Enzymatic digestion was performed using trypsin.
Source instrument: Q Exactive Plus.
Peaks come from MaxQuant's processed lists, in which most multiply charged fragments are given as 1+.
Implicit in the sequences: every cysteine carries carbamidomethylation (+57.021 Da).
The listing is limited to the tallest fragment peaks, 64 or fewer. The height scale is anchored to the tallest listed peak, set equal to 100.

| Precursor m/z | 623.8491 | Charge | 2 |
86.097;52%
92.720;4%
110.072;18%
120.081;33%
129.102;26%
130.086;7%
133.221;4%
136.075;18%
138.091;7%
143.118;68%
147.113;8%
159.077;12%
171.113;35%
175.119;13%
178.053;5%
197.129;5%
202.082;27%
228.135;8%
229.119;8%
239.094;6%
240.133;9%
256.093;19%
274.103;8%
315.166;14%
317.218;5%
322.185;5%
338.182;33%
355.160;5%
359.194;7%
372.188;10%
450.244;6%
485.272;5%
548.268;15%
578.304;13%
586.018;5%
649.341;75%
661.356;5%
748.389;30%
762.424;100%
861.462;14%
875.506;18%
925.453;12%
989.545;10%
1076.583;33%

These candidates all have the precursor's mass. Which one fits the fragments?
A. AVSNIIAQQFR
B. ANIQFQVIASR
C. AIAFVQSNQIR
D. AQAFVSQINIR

The answer is A.

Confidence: 99%
Fragment matches: 762.424 is y6, 649.341 is y5, 143.118 is a2, 86.097 is imm L/I, 171.113 is b2, 120.081 is imm F, 1076.583 is y9, 202.082 is int(SN), 875.506 is y7, 315.166 is int(SNI), 578.304 is y4, 175.119 is y1, 989.545 is y8, 372.188 is b4, 240.133 is b3-H2O, 228.135 is int(NI), 450.244 is y3, 355.160 is b4-NH3, 485.272 is b5, 322.185 is y2